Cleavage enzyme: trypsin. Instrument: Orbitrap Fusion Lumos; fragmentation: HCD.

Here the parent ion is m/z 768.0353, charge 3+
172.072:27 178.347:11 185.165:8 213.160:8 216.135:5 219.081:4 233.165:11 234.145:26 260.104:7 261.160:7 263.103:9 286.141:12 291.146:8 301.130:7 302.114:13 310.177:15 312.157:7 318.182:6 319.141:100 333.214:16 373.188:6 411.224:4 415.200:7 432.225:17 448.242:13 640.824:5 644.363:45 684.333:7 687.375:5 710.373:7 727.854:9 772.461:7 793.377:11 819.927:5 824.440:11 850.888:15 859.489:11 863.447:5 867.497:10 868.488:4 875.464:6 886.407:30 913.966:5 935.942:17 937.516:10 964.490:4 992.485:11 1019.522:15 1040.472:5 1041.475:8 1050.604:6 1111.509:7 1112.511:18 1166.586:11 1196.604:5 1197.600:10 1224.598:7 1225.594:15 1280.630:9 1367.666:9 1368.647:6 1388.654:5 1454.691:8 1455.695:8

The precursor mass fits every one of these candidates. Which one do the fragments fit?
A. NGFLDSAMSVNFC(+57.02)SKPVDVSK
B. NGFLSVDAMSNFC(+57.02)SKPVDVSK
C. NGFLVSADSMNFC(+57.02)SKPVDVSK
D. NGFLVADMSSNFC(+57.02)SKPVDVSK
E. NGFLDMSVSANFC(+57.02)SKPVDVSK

D, i.e. NGFLVADMSSNFC(+57.02)SKPVDVSK.

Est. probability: 99%
Peak identities: b(2) = 172.072, LV-CO internal = 185.165, LV internal = 213.160, y(2)-H2O = 216.135, MS internal = 219.081, FL-CO internal = 233.165, y(2) = 234.145, FL internal = 261.160, VAD internal = 286.141, a(3) = 291.146, b(3)-H2O = 301.130, b(3)-NH3 = 302.114, PVD internal = 312.157, GFL internal = 318.182, b(3) = 319.141, y(3) = 333.214, PVDV internal = 411.224, b(4)-NH3 = 415.200, b(4) = 432.225, y(4) = 448.242, y(11)++ = 640.824, y(6) = 644.363, y(12)++ = 684.333, y(13)++ = 727.854, y(7) = 772.461, y(14)++ = 793.377, y(15)++ = 850.888, y(8) = 859.489, y(16)++ = 886.407, y(17)++ = 935.942, y(18)++ = 992.485, y(9) = 1019.522, y(10) = 1166.586, y(11) = 1280.630, y(12) = 1367.666, y(13) = 1454.691, y(13) iso1 = 1455.695